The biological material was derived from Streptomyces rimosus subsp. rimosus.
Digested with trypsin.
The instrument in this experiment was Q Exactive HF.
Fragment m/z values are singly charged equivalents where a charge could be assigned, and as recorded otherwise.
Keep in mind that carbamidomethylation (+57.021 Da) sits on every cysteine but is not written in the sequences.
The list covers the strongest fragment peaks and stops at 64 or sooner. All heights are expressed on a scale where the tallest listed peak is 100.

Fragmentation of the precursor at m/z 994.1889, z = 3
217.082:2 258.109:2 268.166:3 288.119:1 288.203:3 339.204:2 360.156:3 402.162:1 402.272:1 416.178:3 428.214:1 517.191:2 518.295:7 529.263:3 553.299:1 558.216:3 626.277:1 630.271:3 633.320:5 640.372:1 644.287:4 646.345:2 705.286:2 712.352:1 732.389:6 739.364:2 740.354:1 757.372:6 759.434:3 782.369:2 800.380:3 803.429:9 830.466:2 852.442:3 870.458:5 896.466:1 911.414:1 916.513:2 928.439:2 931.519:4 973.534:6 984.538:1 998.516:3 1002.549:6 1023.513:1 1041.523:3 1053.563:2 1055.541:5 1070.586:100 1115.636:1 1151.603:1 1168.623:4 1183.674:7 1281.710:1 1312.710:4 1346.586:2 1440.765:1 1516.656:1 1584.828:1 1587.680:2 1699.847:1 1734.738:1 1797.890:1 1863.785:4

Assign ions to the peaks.
y2 (288.203); y4 (518.295); y5 (633.320); y6 (732.389); y7 (803.429); y8 (916.513); y9 (973.534); y10 (1070.586); y11 (1183.674); y12 (1312.710); y13 (1440.765); y15 (1584.828); y16 (1699.847); b2 (217.082); b3 (288.119); b4 (416.178); b5 (529.263); b6 (644.287); b7 (757.372); b8 (870.458); b9 (998.516); b10 (1055.541); b11 (1168.623); b12 (1281.710); b17 (1797.890); y10-NH3 (1053.563); b6-H2O (626.277); b7-H2O (739.364); b7-NH3 (740.354); b8-H2O (852.442); b11-NH3 (1151.603); int. QE (258.109); int. IPG (268.166); int. PGLA (339.204); int. GSQE (402.162); int. DAQL (428.214); int. PGLAVD (553.299)

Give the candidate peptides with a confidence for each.
TDAQLDLLQGLLDGSQEIPGLAVDTELR
Certainty: firm, 99%

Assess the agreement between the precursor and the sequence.
The calculated m/z comes out at 994.1873, for an error of +1.6 ppm.

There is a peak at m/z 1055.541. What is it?
The ion at m/z 1055.541 is b10, corresponding to the first 10 residues (TDAQLDLLQG), charge 1+.